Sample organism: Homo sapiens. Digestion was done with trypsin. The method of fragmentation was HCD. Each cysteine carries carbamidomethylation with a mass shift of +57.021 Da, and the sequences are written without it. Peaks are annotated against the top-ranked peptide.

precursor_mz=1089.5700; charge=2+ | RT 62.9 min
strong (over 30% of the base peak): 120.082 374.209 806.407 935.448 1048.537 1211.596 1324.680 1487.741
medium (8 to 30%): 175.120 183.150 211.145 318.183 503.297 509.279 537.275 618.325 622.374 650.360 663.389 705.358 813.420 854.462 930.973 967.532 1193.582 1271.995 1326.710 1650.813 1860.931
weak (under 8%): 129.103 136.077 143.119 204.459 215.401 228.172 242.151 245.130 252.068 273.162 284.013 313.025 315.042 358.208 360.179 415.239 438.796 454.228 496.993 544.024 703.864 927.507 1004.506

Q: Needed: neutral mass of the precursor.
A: 2177.125 Da, where the mass equals 2 times (m/z − 1.00728).

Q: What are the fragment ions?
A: 175.120 is y_1, 503.297 is y_4, 618.325 is y_5, 705.358 is y_6, 806.407 is y_7, 935.448 is y_8, 1048.537 is y_9, 1211.596 is y_10, 1324.680 is y_11, 1487.741 is y_12, 1650.813 is y_13, 1860.931 is y_15, 930.973 is y_15(2+), 1004.506 is y_16(2+), 318.183 is b_3, 415.239 is b_4, 854.462 is b_7, 967.532 is b_8, 1193.582 is y_10-H2O, 143.119 is a_2, 183.150 is internal PL-CO, 211.145 is internal PL, 242.151 is internal LQ, 245.130 is internal FP, 374.209 is internal PLY, 537.275 is internal PLYY, 650.360 is internal PLYYL, 813.420 is internal PLYYLY, 120.082 is imm(F), 136.077 is imm(Y)

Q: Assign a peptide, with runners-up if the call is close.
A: GLFPLYYLYLETSDSLQR (firm)

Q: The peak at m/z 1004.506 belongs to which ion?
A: What appears at m/z 1004.506 is y_16(2+), namely the last 16 residues (FPLYYLYLETSDSLQR), charge 2+.

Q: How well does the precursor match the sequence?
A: theoretical_mz=1089.5595; error=+9.6 ppm.